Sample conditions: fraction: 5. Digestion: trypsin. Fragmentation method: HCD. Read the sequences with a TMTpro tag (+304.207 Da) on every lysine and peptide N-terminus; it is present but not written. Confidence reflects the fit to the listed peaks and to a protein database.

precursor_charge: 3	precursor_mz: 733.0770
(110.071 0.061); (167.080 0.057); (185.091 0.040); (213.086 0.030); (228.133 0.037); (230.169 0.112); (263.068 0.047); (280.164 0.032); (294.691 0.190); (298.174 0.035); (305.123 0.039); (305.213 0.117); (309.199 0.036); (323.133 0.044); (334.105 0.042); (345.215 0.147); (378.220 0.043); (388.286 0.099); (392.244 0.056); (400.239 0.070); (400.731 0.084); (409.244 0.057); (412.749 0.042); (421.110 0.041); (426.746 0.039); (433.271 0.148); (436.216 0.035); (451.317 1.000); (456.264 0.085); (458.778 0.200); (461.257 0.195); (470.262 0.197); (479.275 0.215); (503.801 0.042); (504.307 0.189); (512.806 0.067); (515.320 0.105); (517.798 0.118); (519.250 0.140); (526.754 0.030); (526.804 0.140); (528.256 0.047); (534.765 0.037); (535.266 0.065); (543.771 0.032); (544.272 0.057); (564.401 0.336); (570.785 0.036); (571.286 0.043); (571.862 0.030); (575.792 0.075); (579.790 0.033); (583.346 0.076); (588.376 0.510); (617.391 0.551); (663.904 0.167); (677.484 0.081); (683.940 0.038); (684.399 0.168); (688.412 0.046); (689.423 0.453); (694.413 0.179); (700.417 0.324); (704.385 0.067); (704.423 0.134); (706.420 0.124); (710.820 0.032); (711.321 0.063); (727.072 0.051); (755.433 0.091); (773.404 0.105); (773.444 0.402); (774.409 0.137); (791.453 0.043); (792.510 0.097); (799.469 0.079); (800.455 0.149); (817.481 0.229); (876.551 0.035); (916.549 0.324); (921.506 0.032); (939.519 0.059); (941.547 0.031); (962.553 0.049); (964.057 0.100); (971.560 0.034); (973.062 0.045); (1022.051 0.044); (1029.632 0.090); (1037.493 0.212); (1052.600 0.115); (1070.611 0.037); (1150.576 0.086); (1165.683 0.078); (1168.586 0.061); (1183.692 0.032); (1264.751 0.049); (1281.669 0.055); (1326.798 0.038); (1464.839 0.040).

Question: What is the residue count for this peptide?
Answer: 14 residues in total.

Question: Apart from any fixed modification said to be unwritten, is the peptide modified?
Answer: Yes. What should be reported: phosphorylation on S5.

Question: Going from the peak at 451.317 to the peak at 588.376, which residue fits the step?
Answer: Here the gap is 137.059, a match for histidine (H) with its residue mass of 137.059.

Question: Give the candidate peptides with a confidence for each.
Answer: QALSS[Phospho]PSLIVQTHK (very high, 99%)

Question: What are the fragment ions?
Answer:
110.07  imm. H
167.08  internal PS-H2O
185.09  internal PS
228.13  internal VQ
280.16  internal PSL-H2O
294.69  y2++
298.17  internal PSL
305.21  intact tag
345.22  y3++
400.24  y4-H2O++
400.73  y4-NH3++
409.24  y4++
433.27  b1
451.32  y1
458.78  y5++
504.31  b2
515.32  y6++
571.86  y7++
588.38  y2
617.39  b3
663.90  y9++
689.42  y3
700.42  precursor-H3PO4+++
704.42  b4
727.07  precursor-H2O+++
773.44  b5-H3PO4
799.47  y4-H2O
800.46  y4-NH3
817.48  y4
916.55  y5
1029.63  y6
1037.49  b7-H2O
1070.61  b8-H3PO4
1150.58  b8-H2O
1168.59  b8
1183.69  b9-H3PO4
1281.67  b9
1326.80  y9

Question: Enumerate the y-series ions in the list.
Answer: y1, y2, y3, y4, y5, y6, y7 and y9.

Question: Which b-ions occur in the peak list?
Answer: b1, b2, b3, b4, b8 and b9.

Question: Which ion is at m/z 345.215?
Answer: m/z 345.215 is identified as y3++, representing the last 3 residues (THK), charge 2+.

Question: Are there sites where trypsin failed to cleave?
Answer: No missed sites.